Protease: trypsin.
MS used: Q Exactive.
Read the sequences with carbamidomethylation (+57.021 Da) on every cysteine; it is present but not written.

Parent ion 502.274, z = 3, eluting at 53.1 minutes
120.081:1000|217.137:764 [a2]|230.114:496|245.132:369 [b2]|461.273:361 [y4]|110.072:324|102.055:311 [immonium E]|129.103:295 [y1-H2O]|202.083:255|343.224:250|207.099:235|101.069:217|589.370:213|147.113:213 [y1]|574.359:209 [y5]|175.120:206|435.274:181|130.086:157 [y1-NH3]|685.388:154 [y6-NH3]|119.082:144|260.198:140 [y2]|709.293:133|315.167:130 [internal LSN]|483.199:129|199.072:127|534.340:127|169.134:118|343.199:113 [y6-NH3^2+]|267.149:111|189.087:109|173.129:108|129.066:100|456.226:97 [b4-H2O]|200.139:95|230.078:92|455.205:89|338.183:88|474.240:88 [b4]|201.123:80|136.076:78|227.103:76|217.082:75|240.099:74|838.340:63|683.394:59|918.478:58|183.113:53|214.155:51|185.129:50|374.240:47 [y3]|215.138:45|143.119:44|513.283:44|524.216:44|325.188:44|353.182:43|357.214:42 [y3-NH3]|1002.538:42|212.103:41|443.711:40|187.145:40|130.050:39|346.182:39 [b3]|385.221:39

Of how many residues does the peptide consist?
The peptide has 13 residues.

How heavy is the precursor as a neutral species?
The expression (m/z − 1.00728) × 3 evaluates to 1503.800 Da.

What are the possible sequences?
MITQISEQLSNLK
Certainty: very high, 99%
Competing matches: n/a

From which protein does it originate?
HD domain-containing protein (HMPREF9195_01765, A0AA87NPN7, Treponema medium), residues 73 to 85.

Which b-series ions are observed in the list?
b2, b3 and b4.

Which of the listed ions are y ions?
y1, y2, y3, y4 and y5.